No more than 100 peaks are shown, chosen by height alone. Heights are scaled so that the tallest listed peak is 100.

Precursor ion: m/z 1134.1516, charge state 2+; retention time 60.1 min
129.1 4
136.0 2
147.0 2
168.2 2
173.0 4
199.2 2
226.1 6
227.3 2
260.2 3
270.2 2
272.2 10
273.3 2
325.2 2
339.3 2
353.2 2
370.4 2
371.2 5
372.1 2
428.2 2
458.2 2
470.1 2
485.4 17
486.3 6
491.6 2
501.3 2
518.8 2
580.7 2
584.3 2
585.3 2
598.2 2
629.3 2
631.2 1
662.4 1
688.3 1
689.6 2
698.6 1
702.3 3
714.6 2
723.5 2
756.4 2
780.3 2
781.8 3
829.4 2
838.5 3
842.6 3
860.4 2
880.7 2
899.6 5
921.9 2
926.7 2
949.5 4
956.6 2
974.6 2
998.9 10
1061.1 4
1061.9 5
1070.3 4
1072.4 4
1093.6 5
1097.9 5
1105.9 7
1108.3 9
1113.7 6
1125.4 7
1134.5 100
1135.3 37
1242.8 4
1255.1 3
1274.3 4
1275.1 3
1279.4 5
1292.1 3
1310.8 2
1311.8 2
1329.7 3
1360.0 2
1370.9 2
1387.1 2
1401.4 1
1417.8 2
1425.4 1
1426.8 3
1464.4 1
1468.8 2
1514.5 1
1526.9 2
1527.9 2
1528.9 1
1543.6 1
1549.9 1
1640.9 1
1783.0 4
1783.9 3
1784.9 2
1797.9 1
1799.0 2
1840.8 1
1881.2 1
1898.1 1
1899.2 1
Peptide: TAVVVGTITDDVRVQEVPKLK, confident
Theoretical neutral mass: 2266.2896 Da
Precursor error: -0.4 ppm
Share of listed intensity explained: 26%
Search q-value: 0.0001
Protein: Large ribosomal subunit protein eL18 (RPL18, Q07020)
Order not fixed by the main ion series: T1-A2, G6-I8, T9-D10, V12-V14, Q15-E16, P18-K19
Peak labels: 147.0 is y1 | 260.2 is y2 | 485.4 is y4 | 584.3 is y5 | 1310.8 is y11 | 1526.9 is y13 | 1797.9 is y16 | 899.6 is y16^2+ | 998.9 is y18^2+ | 173.0 is b2 | 272.2 is b3 | 371.2 is b4 | 470.1 is b5 | 1072.4 is b11 | 1426.8 is b14 | 1783.0 is b17 | 1061.1 is b20^2+ | 129.1 is y1-H2O | 353.2 is b4-H2O | 723.5 is b8-H2O | 1125.4 is prec-H2O^2+ | 486.3 is y4 iso1 | 1311.8 is y11 iso1 | 1527.9 is y13 iso1 | 1783.9 is b17 iso1

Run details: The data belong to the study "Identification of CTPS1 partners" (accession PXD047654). The biological material was derived from Homo sapiens. Experimental condition: strain: HEK293T; material: cells; extract: GFP-Trap immunoprecipitate, on-bead tryptic digest. Digestion: trypsin. Spectra were acquired by HCD fragmentation; the instrument was Orbitrap Fusion. Low-resolution MS/MS; allow 0.5 m/z on fragment masses.